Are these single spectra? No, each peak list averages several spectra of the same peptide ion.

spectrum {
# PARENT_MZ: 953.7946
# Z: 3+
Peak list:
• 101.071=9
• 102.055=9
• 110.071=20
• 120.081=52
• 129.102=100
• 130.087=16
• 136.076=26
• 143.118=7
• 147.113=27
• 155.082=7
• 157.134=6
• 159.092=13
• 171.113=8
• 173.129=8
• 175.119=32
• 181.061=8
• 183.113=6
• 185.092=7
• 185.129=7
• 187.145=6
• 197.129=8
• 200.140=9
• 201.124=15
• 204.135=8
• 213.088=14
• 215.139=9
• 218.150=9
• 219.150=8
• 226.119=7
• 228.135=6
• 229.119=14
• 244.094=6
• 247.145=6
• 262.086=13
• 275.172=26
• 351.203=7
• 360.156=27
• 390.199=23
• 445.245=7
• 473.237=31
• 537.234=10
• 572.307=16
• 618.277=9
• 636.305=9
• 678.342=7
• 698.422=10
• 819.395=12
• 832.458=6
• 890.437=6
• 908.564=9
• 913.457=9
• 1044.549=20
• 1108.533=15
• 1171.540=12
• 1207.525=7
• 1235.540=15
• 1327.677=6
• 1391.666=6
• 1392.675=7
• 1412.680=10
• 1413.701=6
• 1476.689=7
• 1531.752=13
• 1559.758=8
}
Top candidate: NM(ox)FIRPSDEELAGFKPDFIVM(ox)N(deam)GAK (confidence 0.90)
Molecular formula: C127H195N31O40S2
Share of listed intensity explained: 61%
Cleavages seen: 11 of 24
Source protein: Phosphoenolpyruvate carboxykinase (ATP) (pckA, P22259)
Protein positions: 150-174
Organism: Escherichia coli
Peak annotations: 102.055 -> imm E, 120.081 -> imm F, 129.102 -> y1-H2O, 130.087 -> y1-NH3, 147.113 -> y1, 200.140 -> y2-H2O, 201.124 -> y2-NH3, 218.150 -> y2, 244.094 -> internal-N(deam)GA, 262.086 -> b2, 275.172 -> y3, 360.156 -> internal-PDF, 390.199 -> y4, 473.237 -> y5-CH4SO, 537.234 -> y5, 572.307 -> y6-CH4SO, 618.277 -> b10++, 636.305 -> y6, 678.342 -> b5, 832.458 -> y8-CH4SO, 913.457 -> b8-CH4SO, 1044.549 -> y10-CH4SO, 1108.533 -> y10, 1171.540 -> b10-CH4SO, 1235.540 -> b10, 1412.680 -> b13-CH4SO, 1413.701 -> b13-CH4SO iso1, 1476.689 -> b13, 1559.758 -> b14-CH4SO

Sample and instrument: Sampled organism(s): Escherichia coli. Fragmented using HCD.